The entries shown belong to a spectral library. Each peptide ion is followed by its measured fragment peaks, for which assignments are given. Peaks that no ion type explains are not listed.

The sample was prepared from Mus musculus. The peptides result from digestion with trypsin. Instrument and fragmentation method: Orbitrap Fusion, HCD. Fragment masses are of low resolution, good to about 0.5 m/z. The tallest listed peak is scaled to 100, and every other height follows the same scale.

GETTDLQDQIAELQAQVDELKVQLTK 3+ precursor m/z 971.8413
129.15 37 = y1-18
159.07 31 = a2
187.10 41 = b2
288.21 25 = b3
371.19 33 = b4-18
486.18 38 = b5-18
489.34 25 = y4
504.32 25 = b5
588.44 22 = y5
617.19 23 = b6
686.50 26 = y12^2
807.07 23 = y14^2
871.72 46 = y15^2 or b16^2
907.29 100 = y16^2
963.86 49 = y17^2
1073.67 51 = y9
1085.44 87 = y19^2
1172.69 36 = y10
1263.49 51 = y22^2
1283.68 31 = y11-17 or b12-18
1300.90 31 = y11
Conf.: 0.99

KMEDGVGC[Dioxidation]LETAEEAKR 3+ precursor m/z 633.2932
175.18 31 = y1
243.16 19 = b2-17
316.66 11 = y5^2
352.45 17 = y6^2
374.32 20 = y3
402.69 42 = y7^2
458.33 20 = y8-18^2
467.50 21 = y8^2
487.33 15 = b4-17
503.37 26 = y4
514.97 19 = y9-18^2
524.00 100 = y9^2
627.64 52 = p-18^3
703.40 43 = y6
704.46 18 = y6 isotope
717.32 17 = b7
786.40 36 = y7-18
804.46 82 = y7
805.47 39 = y7 isotope
811.11 16 = y15-18^2
820.27 15 = y15^2
852.37 59 = b8
853.33 26 = b8 isotope
915.48 10 = y8-18
933.53 26 = y8
934.53 13 = y8 isotope
965.42 8 = b9
1028.52 7 = y9-18
1029.64 6 = y9-18 isotope
1046.54 13 = y9
1047.56 7 = y9 isotope
1076.49 6 = b10-18
1177.49 3 = b11-18
1238.61 3 = y11
Conf.: 0.90